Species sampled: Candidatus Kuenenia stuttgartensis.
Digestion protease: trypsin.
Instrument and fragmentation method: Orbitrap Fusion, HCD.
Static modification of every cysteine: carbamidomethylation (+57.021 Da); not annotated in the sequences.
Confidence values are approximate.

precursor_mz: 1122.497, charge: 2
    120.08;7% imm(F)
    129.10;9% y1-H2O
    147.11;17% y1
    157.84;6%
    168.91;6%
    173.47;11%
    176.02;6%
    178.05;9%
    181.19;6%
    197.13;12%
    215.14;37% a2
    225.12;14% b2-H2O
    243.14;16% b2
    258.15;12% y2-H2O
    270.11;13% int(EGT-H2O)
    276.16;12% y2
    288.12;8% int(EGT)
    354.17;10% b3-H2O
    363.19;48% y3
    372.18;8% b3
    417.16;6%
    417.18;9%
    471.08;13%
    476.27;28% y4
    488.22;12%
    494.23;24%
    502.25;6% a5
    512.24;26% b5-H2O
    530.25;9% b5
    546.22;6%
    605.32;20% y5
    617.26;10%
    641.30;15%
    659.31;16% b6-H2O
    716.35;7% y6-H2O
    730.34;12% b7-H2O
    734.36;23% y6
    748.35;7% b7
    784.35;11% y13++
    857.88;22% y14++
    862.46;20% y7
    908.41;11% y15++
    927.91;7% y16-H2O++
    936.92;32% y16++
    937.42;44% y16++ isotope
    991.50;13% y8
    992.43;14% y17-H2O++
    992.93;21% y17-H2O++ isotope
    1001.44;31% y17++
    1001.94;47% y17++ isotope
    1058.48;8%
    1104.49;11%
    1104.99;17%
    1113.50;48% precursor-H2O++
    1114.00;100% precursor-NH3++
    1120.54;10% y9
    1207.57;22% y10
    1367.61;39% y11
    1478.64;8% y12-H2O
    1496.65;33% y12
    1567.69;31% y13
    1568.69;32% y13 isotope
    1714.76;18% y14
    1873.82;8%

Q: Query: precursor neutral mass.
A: 2242.979 Da, which is the difference m/z − 1.00728 multiplied by 2.

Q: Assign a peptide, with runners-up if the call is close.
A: {"EIEGTFAECSEEKEELSEK": "very strong, 99%"}

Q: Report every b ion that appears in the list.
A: b2, b3, b5 and b7.

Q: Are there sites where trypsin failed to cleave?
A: The peptide has 1, after K13.

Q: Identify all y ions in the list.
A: y1, y2, y3, y4, y5, y6, y7, y8, y9, y10, y11, y12, y13, y14, y15, y16 and y17.